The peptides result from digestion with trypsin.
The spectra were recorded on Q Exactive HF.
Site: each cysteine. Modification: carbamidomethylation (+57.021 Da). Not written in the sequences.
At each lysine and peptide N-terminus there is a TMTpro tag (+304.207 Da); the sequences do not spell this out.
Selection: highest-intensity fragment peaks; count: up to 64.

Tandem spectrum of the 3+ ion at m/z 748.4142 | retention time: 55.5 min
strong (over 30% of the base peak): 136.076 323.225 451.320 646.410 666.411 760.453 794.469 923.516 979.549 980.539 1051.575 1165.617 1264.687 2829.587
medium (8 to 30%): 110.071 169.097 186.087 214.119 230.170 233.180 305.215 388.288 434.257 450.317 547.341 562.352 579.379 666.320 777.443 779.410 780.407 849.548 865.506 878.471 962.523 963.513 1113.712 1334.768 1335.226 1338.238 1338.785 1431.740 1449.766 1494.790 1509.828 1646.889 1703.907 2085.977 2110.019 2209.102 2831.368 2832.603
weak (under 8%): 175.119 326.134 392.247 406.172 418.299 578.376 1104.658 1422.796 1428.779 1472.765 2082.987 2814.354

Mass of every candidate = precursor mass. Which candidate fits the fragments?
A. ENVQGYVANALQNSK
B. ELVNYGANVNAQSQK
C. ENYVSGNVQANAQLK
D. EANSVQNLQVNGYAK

B; ELVNYGANVNAQSQK.

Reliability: confident, 99%
Assigned peaks: {"760.45": "b4", "666.41": "y3", "980.54": "b6", "451.32": "y1", "1264.69": "b9", "923.52": "b5", "646.41": "b3", "136.08": "immonium Y", "1051.58": "b7", "1165.62": "b8", "979.55": "y6", "794.47": "y4", "579.38": "y2", "1449.77": "b11", "865.51": "y5", "547.34": "b2", "305.22": "cleaved tag", "777.44": "y4-NH3", "963.51": "b6-NH3", "562.35": "y2-NH3", "434.26": "b1", "962.52": "b6-H2O", "186.09": "internal AN", "214.12": "internal VN", "406.17": "internal NYGA"}